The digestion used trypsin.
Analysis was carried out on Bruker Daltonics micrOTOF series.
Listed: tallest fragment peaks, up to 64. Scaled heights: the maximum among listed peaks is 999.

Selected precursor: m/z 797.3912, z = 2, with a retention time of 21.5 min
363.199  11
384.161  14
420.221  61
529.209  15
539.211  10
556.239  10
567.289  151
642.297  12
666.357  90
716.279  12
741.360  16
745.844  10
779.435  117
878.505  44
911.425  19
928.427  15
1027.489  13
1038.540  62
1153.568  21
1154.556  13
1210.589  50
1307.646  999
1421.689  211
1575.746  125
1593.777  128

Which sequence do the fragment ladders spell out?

With a charge of 2+, the precursor at m/z 797.3912 amounts to 1592.768 Da as a neutral molecule.

y ladder (C-terminus first), start = water + proton (19.018):
y? 363.199: +344.181 = residues not identified by this step
y? 420.221: +57.022 = G
y? 567.289: +147.068 = F
y? 666.357: +99.068 = V
y? 779.435: +113.078 = L/I
y? 878.505: +99.070 = V
y? 1038.540: +160.035 = C(+57.02)
y? 1153.568: +115.028 = D
y? 1210.589: +57.021 = G
y? 1307.646: +97.057 = P
y? 1421.689: +114.043 = N
Taking the last y ion from MH+ leaves 172.09 = a gap that may be A + T (this step gives no order)

b series, read from the N-terminus, starting from a proton (1.007):
b? 556.239: +555.232 = residues not identified by this step
b? 928.427: +372.188 = residues not identified by this step
b? 1027.489: +99.062 = V

Putting the steps together: <172.09>NPGDC[+57.0215]VLVFG<344.181>. This is not a full sequence. Mass does not tell L from I, so L stands for either.

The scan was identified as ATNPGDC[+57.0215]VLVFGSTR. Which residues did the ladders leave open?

172.09 = AT (calculated 172.085)
344.181 = STR (calculated 344.181)
Its calculated mass is 1592.762 Da, and the precursor gives 1592.768.

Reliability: 99%
Annotated peaks: 363.199 -> y3, 420.221 -> y4, 567.289 -> y5, 666.357 -> y6, 779.435 -> y7, 878.505 -> y8, 1038.540 -> y9, 1153.568 -> y10, 1210.589 -> y11, 1307.646 -> y12, 1421.689 -> y13, 556.239 -> b6, 928.427 -> b9, 1027.489 -> b10, 539.211 -> b6-NH3, 1593.777 -> p, 529.209 -> int(PGDC[+57.0215]V), 642.297 -> int(PGDC[+57.0215]VL)